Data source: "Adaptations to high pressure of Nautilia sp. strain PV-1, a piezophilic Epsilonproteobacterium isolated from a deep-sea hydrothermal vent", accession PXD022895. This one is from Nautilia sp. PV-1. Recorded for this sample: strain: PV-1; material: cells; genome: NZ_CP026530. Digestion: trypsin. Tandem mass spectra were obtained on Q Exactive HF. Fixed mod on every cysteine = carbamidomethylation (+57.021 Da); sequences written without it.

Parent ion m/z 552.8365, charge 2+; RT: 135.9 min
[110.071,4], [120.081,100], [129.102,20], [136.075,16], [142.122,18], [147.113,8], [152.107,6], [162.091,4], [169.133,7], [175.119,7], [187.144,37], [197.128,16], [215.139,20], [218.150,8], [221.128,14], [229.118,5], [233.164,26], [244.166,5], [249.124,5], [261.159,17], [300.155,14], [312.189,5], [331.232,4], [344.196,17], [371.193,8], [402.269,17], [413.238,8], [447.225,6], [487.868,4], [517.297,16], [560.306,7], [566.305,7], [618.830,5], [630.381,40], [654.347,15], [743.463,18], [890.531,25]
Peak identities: 120.081 = imm. F; 129.102 = y1-H2O; 147.113 = y1; 187.144 = a2; 197.128 = b2-H2O; 215.139 = b2; 218.150 = y2; 221.128 = internal TF-CO; 229.118 = internal ID; 233.164 = internal FI-CO; 249.124 = internal TF; 261.159 = internal FI; 300.155 = internal IDA; 331.232 = y3; 344.196 = b3-H2O; 371.193 = internal DAIA; 402.269 = y4; 413.238 = internal IIDA; 517.297 = y5; 630.381 = y6; 743.463 = y7; 890.531 = y8
Plausible peptides:
  LTFIIDAIAK (prob. 0.99)
Elemental formula: C53H89N11O14
Calculated mass: 1103.6590 Da
Share of listed intensity explained: 79%
Bond coverage: 8 of 9
Observed mass: 1103.658 Da
Order taken from the database: L1-T2